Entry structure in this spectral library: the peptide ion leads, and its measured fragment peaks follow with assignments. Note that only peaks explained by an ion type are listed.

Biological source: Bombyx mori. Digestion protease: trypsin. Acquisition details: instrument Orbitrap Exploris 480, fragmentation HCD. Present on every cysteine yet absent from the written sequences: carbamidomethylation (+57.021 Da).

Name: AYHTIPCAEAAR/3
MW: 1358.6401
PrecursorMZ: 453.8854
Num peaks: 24
158.09 11 y1-17
173.09 6 AE-28 internal
175.12 41 y1
201.09 5 AE internal
217.10 7 b2-18
221.10 7 HT-18 internal
229.13 7 y2-17
230.10 9 PC-28 internal
235.11 100 b2
239.11 6 HT internal
246.16 7 y2
258.09 5 PC internal
300.17 4 y3-17
317.19 29 y3
372.16 12 b3
387.68 7 y7^2
446.24 29 y4
473.21 18 b4
517.27 50 y5
558.31 5 a5
568.29 21 b5-18
586.30 15 b5
677.30 23 y6
774.35 5 y7
ID confidence: 99%